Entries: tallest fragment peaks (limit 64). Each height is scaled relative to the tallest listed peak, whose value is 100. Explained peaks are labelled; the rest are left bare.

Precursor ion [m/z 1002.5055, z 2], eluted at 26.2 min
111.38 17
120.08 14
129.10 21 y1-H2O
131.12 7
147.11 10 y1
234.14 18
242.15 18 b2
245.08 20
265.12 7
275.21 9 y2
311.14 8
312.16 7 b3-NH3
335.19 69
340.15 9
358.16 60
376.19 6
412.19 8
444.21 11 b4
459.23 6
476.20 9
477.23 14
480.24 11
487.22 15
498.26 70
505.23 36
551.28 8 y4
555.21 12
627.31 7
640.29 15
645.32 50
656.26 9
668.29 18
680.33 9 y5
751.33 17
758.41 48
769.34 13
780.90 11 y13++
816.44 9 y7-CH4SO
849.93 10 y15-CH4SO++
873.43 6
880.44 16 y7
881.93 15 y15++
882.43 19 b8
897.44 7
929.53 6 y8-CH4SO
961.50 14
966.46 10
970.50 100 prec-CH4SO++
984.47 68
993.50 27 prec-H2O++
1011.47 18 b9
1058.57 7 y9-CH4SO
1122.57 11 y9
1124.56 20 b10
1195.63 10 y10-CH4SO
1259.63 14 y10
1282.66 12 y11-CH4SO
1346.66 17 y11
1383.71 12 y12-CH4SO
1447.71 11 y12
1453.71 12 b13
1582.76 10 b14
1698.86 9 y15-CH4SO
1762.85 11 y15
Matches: {"IQSDLTSHEISLEEM(ox)KK": "99%"}
Mods: oxidation on M15
Theoretical neutral mass: 2002.9881 Da
Precursor error: +4.2 ppm
Share of listed intensity explained: 41%
Bond coverage: 13 of 16
From protein: Dystrophin (DMD, P11532)
Position in protein: 1413-1429
Precursor neutral mass: 2002.996 Da
Order not shown by the fragments: I1-Q2, S3-D4, S11-L12

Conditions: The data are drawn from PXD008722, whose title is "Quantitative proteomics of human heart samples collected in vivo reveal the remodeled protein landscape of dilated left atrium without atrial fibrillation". The sample was prepared from Homo sapiens. Recorded for this sample: material: right atrium biopsy; clinical group: mitral valve regurgitation; fraction: 6. Peptides were produced with trypsin as the protease. Acquisition details: instrument Q Exactive, fragmentation HCD.